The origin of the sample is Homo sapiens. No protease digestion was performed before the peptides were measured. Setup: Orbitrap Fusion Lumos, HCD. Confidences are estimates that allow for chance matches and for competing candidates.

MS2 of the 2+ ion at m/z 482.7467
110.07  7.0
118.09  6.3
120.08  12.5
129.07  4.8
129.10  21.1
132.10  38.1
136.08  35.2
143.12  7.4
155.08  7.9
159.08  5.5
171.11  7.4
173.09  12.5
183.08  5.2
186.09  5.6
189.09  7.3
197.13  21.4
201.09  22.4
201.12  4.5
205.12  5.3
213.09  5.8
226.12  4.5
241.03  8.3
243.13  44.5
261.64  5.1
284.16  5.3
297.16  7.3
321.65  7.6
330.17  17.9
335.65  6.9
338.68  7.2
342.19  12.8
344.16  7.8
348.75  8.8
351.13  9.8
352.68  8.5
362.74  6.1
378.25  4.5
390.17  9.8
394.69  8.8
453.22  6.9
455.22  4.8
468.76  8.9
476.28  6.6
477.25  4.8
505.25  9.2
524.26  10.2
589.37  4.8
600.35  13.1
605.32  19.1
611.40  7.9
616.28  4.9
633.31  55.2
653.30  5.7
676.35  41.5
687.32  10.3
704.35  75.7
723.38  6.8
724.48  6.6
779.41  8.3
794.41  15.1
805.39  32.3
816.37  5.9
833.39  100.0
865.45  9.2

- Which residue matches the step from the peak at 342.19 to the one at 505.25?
  Delta = 163.06; match: tyrosine (Y) (residue mass 163.06).

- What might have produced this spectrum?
  GQRYQAEI
Certainty: 99%

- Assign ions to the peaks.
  {"b7": 833.39, "b6": 704.35, "b5": 633.31, "y2-H2O": 243.13, "a6": 676.35, "y1": 132.10, "imm. Y": 136.08, "a7": 805.39, "internal-AE": 201.09, "a5": 605.32, "b3": 342.19, "internal-AE-CO": 173.09, "b6-NH3": 687.32, "b4": 505.25, "b6^2+": 352.68, "y6": 779.41, "b6-NH3^2+": 344.16, "b7-NH3": 816.37, "b2": 186.09, "internal-AE-H2O": 183.08, "b5-NH3": 616.28}